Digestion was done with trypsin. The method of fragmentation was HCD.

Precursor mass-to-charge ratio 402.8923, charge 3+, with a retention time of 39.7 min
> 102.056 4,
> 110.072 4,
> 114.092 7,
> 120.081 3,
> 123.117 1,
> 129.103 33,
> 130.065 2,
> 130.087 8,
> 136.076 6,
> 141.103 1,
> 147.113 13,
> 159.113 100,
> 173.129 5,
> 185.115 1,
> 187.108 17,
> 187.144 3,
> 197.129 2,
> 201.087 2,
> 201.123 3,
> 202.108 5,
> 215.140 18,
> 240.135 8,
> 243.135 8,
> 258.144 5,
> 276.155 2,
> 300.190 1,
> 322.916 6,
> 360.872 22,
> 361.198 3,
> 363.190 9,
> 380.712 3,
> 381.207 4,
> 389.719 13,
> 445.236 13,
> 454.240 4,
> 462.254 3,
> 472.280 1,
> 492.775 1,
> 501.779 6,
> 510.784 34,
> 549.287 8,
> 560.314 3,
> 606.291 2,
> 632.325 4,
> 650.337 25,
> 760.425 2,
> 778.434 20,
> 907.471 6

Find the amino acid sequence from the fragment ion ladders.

The precursor sits at m/z 402.8923 with charge 3+, so the neutral mass is 1205.655 Da.

Take water plus a proton (19.018) as the start and read the y series from the C-terminus:
y1 147.113: +128.095 = K
y2 276.155: +129.042 = E
y3 363.190: +87.035 = S
y4 462.254: +99.064 = V
y5 549.287: +87.033 = S
y6 650.337: +101.050 = T
y7 778.434: +128.097 = K
y8 907.471: +129.037 = E
From the final y ion to the whole peptide (MH+): 299.19 = an unread stretch

In the b series, reading runs from the N-terminus and begins at a proton (1.007):
b2 187.108: +186.101 = a gap, perhaps S + V
b3 300.190: +113.082 = L/I

The steps fix [186.101]LEKTSVSEK, where a mass stands for residues that they leave open. Leu and Ile weigh the same, so both are written L.

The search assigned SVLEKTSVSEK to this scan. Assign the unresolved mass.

SV weighs 186.100, for the gap of 186.101.
Whole peptide: calculated 1205.650 Da, measured 1205.655.

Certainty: confident, 99%
What each peak is:
102.056: Imm-E
129.103: y1-H2O+
130.087: y1-NH3+
147.113: y1+
159.113: a2+
187.108: b2+
215.140: int. LE-CO
243.135: int. LE
258.144: y2-H2O+
276.155: y2+
300.190: b3+
363.190: y3+
380.712: y7-H2O++
381.207: y7-NH3++
389.719: y7++
445.236: y4-NH3+
454.240: y8++
462.254: y4+
472.280: int. LEKT
501.779: y9-H2O++
510.784: y9++
549.287: y5+
560.314: y10++
632.325: y6-H2O+
650.337: y6+
760.425: y7-H2O+
778.434: y7+
907.471: y8+